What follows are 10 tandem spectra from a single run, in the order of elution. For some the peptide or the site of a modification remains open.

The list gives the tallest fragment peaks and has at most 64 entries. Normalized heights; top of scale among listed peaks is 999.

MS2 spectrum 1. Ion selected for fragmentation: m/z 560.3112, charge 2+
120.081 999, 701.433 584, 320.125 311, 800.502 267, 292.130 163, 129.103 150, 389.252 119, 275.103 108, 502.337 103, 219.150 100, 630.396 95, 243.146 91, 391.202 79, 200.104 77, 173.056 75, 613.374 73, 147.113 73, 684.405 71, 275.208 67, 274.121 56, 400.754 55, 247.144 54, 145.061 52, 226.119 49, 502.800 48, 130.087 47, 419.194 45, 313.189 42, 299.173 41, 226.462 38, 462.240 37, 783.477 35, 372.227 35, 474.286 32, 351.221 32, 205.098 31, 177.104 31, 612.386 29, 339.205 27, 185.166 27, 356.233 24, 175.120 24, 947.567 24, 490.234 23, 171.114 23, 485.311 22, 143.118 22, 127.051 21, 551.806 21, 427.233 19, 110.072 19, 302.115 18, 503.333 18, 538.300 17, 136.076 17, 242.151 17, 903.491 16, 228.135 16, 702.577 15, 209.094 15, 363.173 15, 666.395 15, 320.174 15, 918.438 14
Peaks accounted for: 147.11 y1 +K, 275.21 y2 +K, 389.25 y3 +N, 502.34 y4 +L, 630.40 y5 +Q, 701.43 y6 +A, 351.22 y6^2, 800.50 y7 +V, 400.75 y7^2, 947.57 y8 +F, 474.29 y8^2, 502.80 y9^2 +G, 173.06 b2 +N(deam)G, 320.13 b3 +F, 419.19 b4 +V, 490.23 b5 +A, 129.10 y1-18, 130.09 y1-17, 372.23 y3-17, 485.31 y4-17, 613.37 y5-17, 684.41 y6-17, 783.48 y7-17, 302.12 b3-18, 145.06 a2, 292.13 a3, 391.20 a4, 462.24 a5, 551.81 prec-17^2, 143.12 VA-28 internal, 171.11 VA internal, 177.10 GF-28 internal, 200.10 AQ internal, 205.10 GF internal, 219.15 FV-28 internal, 228.14 LN internal, 242.15 QL internal, 243.15 NK internal, 247.14 FV internal, 299.17 VAQ internal, 313.19 AQL internal, 356.23 LNK internal, 427.23 AQLN internal, 120.08 imm(F)
Putative peptide: N(deam)GFVAQLNKK
Probability: 99%
Molecular formula: C50H82N14O15
Calculated monoisotopic mass: 1118.6084 Da

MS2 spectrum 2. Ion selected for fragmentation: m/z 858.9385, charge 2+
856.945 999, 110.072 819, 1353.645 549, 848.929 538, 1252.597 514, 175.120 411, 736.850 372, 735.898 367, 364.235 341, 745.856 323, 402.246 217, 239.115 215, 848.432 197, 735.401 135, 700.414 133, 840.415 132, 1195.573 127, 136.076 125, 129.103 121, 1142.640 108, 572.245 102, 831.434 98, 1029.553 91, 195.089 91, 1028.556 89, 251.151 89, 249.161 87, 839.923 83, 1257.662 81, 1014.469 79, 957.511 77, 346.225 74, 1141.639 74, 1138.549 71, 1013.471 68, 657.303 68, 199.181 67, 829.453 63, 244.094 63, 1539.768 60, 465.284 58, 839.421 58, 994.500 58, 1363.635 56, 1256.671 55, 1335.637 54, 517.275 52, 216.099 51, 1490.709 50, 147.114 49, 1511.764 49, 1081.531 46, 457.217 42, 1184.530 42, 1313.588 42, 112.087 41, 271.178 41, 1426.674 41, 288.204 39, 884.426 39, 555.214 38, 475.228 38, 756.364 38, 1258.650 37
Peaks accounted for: 175.12 y1 +R, 402.25 y3 +LN, 517.28 y4 +D, 831.43 y7 +SQV, 994.50 y8 +Y, 1081.53 y9 +S, 1138.55 y10 +G, 1195.57 y11 +G, 1252.60 y12 +G, 1353.65 y13 +T, 1490.71 y14 +H, 745.86 y14^2, 364.24 b3 +LLH, 465.28 b4 +T, 1335.64 y13-18, 736.85 y14-18^2, 346.23 b3-18, 199.18 a2, 216.10 SQ internal, 239.12 HT internal, 251.15 LH internal, 110.07 imm(H), 112.09 imm(R-17), 136.08 imm(Y)
Putative peptide: LLHTGGGSYSQVDLNR
Probability: 75%

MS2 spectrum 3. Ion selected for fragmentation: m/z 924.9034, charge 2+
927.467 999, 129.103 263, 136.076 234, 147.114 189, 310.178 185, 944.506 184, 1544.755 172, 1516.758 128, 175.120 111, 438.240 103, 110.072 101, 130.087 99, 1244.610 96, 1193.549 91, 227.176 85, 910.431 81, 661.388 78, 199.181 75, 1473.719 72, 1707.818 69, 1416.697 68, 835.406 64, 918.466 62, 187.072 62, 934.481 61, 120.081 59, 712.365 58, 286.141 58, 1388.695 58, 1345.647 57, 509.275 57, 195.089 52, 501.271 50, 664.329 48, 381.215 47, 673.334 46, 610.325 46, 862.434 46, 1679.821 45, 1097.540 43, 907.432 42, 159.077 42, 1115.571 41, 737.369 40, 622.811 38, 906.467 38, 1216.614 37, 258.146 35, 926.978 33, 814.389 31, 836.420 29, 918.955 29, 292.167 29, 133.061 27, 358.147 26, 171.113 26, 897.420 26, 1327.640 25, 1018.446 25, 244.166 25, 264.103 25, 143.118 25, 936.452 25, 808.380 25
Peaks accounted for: 133.06 y1 +N, 264.10 y2 +M, 227.18 b2 +II, 835.41 b8, 934.48 b9 +V, 1097.54 b10 +Y, 199.18 a2, 110.07 imm(H), 136.08 imm(Y)
Putative peptide: IIHDNGGQVYMDGANMN
Probability: 85%
Molecular formula: C76H117N23O27S2
Calculated monoisotopic mass: 1847.7931 Da

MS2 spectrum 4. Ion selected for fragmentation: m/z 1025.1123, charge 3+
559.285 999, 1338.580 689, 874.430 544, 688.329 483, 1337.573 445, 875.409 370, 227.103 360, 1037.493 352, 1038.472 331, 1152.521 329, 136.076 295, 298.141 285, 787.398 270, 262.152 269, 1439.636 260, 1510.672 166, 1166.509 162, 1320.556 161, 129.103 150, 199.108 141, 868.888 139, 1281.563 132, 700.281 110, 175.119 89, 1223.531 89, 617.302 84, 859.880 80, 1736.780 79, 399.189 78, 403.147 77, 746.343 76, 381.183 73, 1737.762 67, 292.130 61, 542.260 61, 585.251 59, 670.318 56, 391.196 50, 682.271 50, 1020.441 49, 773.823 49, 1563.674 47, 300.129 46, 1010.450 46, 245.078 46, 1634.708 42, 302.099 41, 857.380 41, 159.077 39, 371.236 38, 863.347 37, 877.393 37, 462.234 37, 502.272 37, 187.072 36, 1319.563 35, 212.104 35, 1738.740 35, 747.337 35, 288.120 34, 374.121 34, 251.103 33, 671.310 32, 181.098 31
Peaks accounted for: none
Putative peptide: unassigned

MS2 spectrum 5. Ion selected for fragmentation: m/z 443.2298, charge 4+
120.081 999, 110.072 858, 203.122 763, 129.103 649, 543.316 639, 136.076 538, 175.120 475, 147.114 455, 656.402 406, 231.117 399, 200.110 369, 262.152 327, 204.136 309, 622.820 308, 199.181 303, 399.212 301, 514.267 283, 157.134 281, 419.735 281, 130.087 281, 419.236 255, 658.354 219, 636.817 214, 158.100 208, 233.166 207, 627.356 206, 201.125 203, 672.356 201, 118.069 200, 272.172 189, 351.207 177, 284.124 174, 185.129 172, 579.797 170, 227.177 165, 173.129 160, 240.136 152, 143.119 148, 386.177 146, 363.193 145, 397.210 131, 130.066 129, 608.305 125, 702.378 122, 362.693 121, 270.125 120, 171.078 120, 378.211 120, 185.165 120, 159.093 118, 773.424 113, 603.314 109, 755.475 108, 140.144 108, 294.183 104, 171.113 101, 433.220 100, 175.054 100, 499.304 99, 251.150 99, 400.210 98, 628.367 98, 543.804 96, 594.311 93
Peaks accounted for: none
Putative peptide: no peptide assigned

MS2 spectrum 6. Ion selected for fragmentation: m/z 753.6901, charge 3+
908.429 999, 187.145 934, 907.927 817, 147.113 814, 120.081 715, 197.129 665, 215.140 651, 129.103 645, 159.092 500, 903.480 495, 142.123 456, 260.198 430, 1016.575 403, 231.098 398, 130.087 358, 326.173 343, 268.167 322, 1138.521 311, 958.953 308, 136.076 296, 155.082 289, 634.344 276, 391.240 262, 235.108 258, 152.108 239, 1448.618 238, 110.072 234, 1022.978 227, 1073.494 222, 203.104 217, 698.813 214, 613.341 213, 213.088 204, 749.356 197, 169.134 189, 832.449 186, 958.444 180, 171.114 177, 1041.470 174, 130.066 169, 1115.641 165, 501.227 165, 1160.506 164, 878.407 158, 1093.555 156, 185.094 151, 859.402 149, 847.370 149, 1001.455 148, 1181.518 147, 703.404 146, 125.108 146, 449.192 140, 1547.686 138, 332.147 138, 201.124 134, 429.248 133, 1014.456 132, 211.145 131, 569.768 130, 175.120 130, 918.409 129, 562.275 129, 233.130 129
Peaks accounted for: none
Putative peptide: no reliable match

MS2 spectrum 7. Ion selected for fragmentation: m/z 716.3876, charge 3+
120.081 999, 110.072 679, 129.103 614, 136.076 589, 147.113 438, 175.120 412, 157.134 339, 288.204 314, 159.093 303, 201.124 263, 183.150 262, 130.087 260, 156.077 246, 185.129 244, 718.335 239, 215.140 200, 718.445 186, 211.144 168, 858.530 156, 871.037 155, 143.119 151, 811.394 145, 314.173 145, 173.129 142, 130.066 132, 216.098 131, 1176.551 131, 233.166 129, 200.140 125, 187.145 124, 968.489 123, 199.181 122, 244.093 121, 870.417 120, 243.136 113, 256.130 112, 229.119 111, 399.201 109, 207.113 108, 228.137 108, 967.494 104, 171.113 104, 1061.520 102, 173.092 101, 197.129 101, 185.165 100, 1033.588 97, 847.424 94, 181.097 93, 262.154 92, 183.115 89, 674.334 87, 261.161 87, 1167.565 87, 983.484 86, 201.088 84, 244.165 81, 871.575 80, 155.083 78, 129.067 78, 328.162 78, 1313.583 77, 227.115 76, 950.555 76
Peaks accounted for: 156.08 y1 +H, 227.12 y2 +A, 328.16 y3 +T, 399.20 y4 +A, 983.48 y9, 244.09 b2 +NE, 1033.59 b9-18, 216.10 a2, 110.07 imm(H)
Putative peptide: NELNRPLLTLLDENIATAH
Probability: 90%
Molecular formula: C93H155N27O31
Calculated monoisotopic mass: 2146.1382 Da

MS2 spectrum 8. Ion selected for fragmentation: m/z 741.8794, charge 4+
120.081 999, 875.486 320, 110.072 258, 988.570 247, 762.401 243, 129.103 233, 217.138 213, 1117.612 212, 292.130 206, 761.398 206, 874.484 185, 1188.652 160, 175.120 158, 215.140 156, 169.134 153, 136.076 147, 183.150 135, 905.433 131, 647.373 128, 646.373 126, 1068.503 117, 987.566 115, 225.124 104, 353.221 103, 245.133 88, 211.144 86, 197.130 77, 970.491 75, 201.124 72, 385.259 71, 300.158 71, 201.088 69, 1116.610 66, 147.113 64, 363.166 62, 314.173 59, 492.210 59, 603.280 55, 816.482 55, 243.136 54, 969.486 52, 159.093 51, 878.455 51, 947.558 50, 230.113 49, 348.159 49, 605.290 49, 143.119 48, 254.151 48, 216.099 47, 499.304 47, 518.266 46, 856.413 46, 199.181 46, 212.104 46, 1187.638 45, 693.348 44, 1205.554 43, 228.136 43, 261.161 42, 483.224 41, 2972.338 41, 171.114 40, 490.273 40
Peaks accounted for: 175.12 y1 +R, 905.43 y9, 1068.50 y10 +Y, 1205.55 y11 +H, 603.28 y11^2, 878.46 y25^3, 245.13 b2 +IM, 217.14 a2, 110.07 imm(H), 136.08 imm(Y)
Putative peptide: IMSPNAGELIHEAVLALHYGASSEDIAR
Probability: 60%

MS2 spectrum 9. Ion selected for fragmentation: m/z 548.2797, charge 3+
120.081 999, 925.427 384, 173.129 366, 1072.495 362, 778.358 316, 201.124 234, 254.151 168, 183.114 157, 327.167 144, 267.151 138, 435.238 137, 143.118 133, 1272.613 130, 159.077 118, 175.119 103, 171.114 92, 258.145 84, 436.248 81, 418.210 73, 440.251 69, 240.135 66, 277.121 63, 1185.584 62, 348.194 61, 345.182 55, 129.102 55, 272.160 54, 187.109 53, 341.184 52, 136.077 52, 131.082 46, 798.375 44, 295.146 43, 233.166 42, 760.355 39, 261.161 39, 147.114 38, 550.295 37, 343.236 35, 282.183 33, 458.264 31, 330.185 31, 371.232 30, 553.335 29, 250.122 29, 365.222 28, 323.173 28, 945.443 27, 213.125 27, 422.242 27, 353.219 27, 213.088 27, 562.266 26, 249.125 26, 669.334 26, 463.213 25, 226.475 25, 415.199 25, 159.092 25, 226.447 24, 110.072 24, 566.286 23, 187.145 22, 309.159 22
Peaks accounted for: 175.12 y1 +R, 435.24 y3 +PY, 566.29 y4 +M, 778.36 y6 +ET(-h2o), 925.43 y7 +F, 463.21 y7^2, 1072.50 y8 +F, 1185.58 y9 +I, 1272.61 y10 +S, 201.12 b2 +IS, 272.16 b3 +A, 371.23 b4 +V, 458.26 b5 +S, 418.21 y3-17, 760.36 y6-18, 183.11 b2-18, 254.15 b3-18, 353.22 b4-18, 440.25 b5-18, 553.34 b6-18, 173.13 a2, 343.24 a4, 131.08 SA-28 internal, 143.12 AV-28 internal, 159.08 SA internal, 171.11 AV internal, 187.11 VS internal, 213.09 ET(-h2o) internal, 233.17 IF-28 internal, 240.14 SAV-18 internal, 249.13 FE-28 internal, 258.15 SAV internal, 261.16 IF internal, 267.15 FF-28 internal, 277.12 FE internal, 295.15 FF internal, 330.19 SIF-18 internal, 348.19 SIF internal, 120.08 imm(F), 136.08 imm(Y)
Putative peptide: ISAVSIFFET(-h2o)MPYR
Probability: 60%
Competing matches: ISAVSIFFE(-h2o)TMPYR (25%)
The site of the modification is ambiguous.

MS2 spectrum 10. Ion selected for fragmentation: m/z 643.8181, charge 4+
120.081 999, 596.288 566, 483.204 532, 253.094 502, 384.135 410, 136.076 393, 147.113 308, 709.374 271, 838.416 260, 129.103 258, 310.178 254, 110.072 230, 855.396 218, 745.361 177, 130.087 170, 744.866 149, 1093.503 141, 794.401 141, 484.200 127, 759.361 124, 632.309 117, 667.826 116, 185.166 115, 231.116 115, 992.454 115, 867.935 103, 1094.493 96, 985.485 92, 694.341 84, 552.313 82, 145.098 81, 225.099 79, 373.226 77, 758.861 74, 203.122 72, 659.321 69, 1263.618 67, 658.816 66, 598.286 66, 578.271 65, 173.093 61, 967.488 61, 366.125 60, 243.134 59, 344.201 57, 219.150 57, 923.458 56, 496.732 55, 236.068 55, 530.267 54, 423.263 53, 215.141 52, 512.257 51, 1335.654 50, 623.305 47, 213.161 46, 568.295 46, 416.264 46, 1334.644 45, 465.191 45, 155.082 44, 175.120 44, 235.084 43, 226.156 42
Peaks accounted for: 147.11 y1 +K, 310.18 y2 +Y, 423.26 y3 +L, 855.40 y7, 992.45 y8 +H, 496.73 y8^2, 1093.50 y9 +T, 1263.62 y11 +GI, 632.31 y11^2, 1334.64 y12 +A, 667.83 y12^2, 744.87 y14^2 +T(-h2o)A, 794.40 y15^2 +V, 867.94 y16^2 +F, 253.09 b2 +DH, 384.14 b3 +M, 483.20 b4 +V, 596.29 b5 +L, 709.37 b6 +L, 838.42 b7 +E, 985.49 b8 +F, 129.10 y1-18, 130.09 y1-17, 623.31 y11-18^2, 658.82 y12-18^2, 694.34 y13-18^2, 923.46 y17-18^2, 235.08 b2-18, 366.13 b3-18, 465.19 b4-18, 225.10 a2, 568.30 a5, 155.08 T(-h2o)A internal, 185.17 VL-28 internal, 203.12 MV-28 internal, 213.16 VL internal, 215.14 IT internal, 231.12 MV internal, 243.13 LE internal, 344.20 MVL internal, 110.07 imm(H), 120.08 imm(F), 136.08 imm(Y), 659.32 y12-18^2 13C, 745.36 y14^2 13C, 1335.65 y12 13C
Putative peptide: DHMVLLEFVT(-h2o)AAGITHGMDELYK
Probability: 70%

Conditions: Protein digestion was performed with trypsin. Method used for fragmentation: HCD.